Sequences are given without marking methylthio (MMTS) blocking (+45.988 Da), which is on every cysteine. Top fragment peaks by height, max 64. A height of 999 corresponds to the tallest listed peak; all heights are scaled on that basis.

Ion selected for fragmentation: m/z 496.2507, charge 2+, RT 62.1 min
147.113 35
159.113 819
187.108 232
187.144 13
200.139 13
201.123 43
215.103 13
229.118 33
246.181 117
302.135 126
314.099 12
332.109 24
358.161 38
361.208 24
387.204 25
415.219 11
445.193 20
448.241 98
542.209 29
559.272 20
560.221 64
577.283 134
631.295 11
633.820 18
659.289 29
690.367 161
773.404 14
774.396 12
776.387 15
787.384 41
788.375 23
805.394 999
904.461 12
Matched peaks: 147.113: y1 +K, 246.181: y2 +V, 361.208: y3 +D, 448.241: y4 +S, 577.283: y5 +E, 690.367: y6 +L, 805.394: y7 +D, 904.461: y8 +V, 187.108: b2 +SV, 302.135: b3 +D, 415.219: b4 +L, 631.295: b6 +ES, 559.272: y5-18, 787.384: y7-18, 788.375: y7-17, 159.113: a2, 201.123: internal DL-28, 215.103: internal VD, 229.118: internal DL, 314.099: internal ESD-18, 332.109: internal ESD, 358.161: internal DLE, 445.193: internal DLES
Putative peptide: SVDLESDVK - 0.99
Elemental formula: C41H70N10O18; Calculated monoisotopic mass: 990.4870 Da; Precursor error: -0.1 ppm; Backbone bonds with an ion: 8 of 8; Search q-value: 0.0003; Protein's organism: Mus musculus

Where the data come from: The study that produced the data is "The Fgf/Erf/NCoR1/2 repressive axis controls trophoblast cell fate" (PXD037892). Organism: Mus musculus. Experimental condition: strain: TSGFP trophoblast stem cell line; material: trophoblast stem cells; genotype: Tbl1x-3xFlag overexpression; treatment: PD0325901; dose: 3 µM; extract: anti-FLAG co-immunoprecipitation of nuclear extract, on-bead digest; method: Orbitrap Fusion Lumos. The digesting enzyme was trypsin. The technique used to fragment the peptides was HCD.